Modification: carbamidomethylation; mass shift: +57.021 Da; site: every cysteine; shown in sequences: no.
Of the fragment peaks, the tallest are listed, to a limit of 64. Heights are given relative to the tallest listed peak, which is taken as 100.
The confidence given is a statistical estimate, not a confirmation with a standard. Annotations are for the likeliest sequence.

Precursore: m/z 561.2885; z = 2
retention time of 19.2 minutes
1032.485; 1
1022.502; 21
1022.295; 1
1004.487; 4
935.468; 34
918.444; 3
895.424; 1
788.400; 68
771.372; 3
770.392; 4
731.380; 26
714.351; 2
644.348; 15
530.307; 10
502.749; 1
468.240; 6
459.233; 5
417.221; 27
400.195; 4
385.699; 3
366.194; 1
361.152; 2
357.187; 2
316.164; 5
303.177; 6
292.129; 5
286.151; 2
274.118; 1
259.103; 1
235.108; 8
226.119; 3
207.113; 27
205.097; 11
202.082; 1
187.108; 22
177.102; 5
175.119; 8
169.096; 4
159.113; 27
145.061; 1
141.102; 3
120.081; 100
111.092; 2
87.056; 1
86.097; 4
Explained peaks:
  175.119 y1
  303.177 y2
  417.221 y3
  530.307 y4
  644.348 y5
  731.380 y6
  366.194 y6++
  788.400 y7
  935.468 y8
  468.240 y8++
  1022.502 y9
  187.108 b2
  286.151 y2-NH3
  400.195 y3-NH3
  714.351 y6-NH3
  357.187 y6-H2O++
  770.392 y7-H2O
  771.372 y7-NH3
  385.699 y7-H2O++
  918.444 y8-NH3
  459.233 y8-H2O++
  1004.487 y9-H2O
  502.749 y9-H2O++
  169.096 b2-H2O
  316.164 b3-H2O
  159.113 a2
  145.061 int GS
  177.102 int FG-CO
  202.082 int SN
  205.097 int FG
  207.113 int SF-CO
  235.108 int SF
  259.103 int GSN
  274.118 int SFG-H2O
  292.129 int SFG
  86.097 Imm-L/I
  87.056 Imm-N
  120.081 Imm-F
Call: VSFGSNINQR
Chance of being right: 0.99
Alternatives: none found
PTMs: none; Formula: C47H76N16O16; Mass error: -0.1 ppm; Share of listed intensity explained: 97%; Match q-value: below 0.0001; Protein match: Outer membrane protein beta-barrel domain-containing protein (MXAN_5809, Q1D077); Residues: 239-248; Organism: Myxococcus xanthus; Measured neutral mass: 1120.562 Da; Order not shown by the fragments: none

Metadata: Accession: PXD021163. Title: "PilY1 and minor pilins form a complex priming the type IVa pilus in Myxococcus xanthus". Sampled organism(s): Myxococcus xanthus DK 1622. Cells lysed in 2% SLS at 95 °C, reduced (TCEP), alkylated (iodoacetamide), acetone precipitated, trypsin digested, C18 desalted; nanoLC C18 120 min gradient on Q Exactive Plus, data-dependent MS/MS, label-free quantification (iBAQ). The sample: strain: DK1622 derivative. The protease used was trypsin.